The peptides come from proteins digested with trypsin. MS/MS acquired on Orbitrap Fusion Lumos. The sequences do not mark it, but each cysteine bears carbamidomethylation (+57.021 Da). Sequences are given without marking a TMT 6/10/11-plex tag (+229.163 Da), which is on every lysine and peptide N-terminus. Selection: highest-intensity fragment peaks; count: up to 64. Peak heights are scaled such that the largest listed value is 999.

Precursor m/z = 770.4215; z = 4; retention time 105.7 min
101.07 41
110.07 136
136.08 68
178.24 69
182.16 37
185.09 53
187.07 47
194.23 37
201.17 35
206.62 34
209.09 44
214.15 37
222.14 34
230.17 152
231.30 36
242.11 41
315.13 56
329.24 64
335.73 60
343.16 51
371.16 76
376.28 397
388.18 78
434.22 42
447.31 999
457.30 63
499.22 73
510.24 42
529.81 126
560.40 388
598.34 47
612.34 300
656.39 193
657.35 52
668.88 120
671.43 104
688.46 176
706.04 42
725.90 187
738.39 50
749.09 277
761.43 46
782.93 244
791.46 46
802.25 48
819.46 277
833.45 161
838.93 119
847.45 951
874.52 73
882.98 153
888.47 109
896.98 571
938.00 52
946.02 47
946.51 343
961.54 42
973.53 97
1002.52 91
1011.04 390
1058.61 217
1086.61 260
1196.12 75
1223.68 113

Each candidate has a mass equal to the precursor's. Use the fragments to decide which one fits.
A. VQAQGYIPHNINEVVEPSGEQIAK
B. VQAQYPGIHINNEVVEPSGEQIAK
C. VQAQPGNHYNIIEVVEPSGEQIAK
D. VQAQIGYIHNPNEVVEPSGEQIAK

B fits best. Matched b and y ions by option: 21 for A, 24 for B, 17 for C and 18 for D.

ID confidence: 99%
Marked peaks: 447.31 -> y2+, 847.45 -> b13++, 896.98 -> b14++, 376.28 -> y1+, 1011.04 -> b16++, 560.40 -> y3+, 946.51 -> b15++, 612.34 -> b9++, 819.46 -> b5+, 1086.61 -> b8+, 782.93 -> b12++, 1058.61 -> y8+, 656.39 -> b4+, 725.90 -> b11++, 688.46 -> y4+, 230.17 -> tag ion, 110.07 -> imm. H, 529.81 -> y8++, 668.88 -> b10++, 838.93 -> b13-NH3++, 1223.68 -> b9+, 888.47 -> b14-NH3++, 671.43 -> y4-NH3+, 973.53 -> b7+, 1002.52 -> b16-NH3++, 371.16 -> internal EPSG, 1196.12 -> b20++, 874.52 -> y6+, 499.22 -> internal PSGEQ, 136.08 -> imm. Y, 329.24 -> b1+, 457.30 -> b2+, 315.13 -> internal GEQ, 185.09 -> internal PS, 938.00 -> b15-NH3++, 343.16 -> internal NEV, 187.07 -> internal GE, 791.46 -> a5+, 961.54 -> y7+, 101.07 -> imm. Q, 242.11 -> internal PSG